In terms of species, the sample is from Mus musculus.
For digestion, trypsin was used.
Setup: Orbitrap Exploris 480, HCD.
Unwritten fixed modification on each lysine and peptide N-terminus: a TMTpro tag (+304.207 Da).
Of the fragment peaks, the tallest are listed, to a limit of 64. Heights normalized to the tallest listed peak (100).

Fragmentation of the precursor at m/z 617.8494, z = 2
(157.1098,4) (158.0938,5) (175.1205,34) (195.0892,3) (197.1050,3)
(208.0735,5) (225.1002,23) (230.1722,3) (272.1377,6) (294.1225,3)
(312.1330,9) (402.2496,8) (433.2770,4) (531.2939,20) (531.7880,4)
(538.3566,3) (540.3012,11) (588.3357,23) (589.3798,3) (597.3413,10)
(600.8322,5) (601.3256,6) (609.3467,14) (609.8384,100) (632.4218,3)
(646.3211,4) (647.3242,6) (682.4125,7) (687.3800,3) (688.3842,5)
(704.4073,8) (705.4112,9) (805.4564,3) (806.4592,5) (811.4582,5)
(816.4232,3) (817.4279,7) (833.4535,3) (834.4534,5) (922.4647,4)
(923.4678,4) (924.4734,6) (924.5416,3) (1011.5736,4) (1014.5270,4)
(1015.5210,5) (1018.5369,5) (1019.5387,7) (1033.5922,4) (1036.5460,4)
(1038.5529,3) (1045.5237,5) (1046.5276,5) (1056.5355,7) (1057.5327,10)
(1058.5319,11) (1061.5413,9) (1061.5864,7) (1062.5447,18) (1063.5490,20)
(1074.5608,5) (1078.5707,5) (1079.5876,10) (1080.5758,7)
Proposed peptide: QRDELNR (highly likely, 95%)
Modifications: only the fixed ones | Molecular formula: C44[13C]7H88N16[15N]2O17 | Calculated mass: 1233.6750 Da | Precursor error: +7.5 ppm | Intensity explained: 20% | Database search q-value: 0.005 | Protein: Platelet-activating factor acetylhydrolase IB subunit beta (Pafah1b1, P63005) | Location: 7-13 | Measured neutral mass: 1233.684 Da
Fragment ions:
m/z 157.11: y1-H2O+
m/z 158.09: y1-NH3+
m/z 175.12: y1+
m/z 272.14: y2-NH3+
m/z 402.25: y3+
m/z 433.28: b1+
m/z 531.29: y4+
m/z 589.38: b2+
m/z 646.32: y5+
m/z 687.38: b3-NH3+
m/z 704.41: b3+
m/z 805.46: a4+
m/z 816.42: b4-NH3+
m/z 833.45: b4+